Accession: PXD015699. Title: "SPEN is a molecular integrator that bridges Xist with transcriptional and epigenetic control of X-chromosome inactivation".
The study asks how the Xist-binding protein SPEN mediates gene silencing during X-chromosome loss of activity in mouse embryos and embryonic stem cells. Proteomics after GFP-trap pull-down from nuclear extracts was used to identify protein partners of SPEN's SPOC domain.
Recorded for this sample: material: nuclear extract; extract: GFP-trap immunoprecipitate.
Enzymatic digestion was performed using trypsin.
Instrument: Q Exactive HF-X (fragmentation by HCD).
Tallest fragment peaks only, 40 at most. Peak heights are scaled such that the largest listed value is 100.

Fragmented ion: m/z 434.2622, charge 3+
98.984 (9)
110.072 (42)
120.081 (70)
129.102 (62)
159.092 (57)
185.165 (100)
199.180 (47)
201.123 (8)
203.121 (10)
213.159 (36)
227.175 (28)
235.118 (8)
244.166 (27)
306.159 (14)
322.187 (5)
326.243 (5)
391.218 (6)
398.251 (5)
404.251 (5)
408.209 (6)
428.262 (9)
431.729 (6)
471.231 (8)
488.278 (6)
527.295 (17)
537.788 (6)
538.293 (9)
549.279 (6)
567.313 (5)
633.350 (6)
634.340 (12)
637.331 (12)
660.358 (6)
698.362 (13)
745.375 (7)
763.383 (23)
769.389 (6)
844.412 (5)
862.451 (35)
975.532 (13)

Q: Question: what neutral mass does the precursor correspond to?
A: 1299.765 Da. Working: subtract the proton mass 1.00728 from the m/z, then multiply by 3.

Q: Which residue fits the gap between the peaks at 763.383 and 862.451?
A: Delta = 99.068; match: valine (V) (residue mass 99.068).

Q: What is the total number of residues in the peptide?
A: The peptide is 11 residues long.

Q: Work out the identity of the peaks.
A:
- y3, 404.251
- y5, 634.340
- y6, 763.383
- y7, 862.451
- y7++, 431.729
- y8, 975.532
- b2, 213.159
- b3, 326.243
- y1-H2O, 129.102
- y6-H2O, 745.375
- a2, 185.165
- p-H2O+++, 428.262

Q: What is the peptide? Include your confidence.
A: LVILVETEKEK [confident, 99%]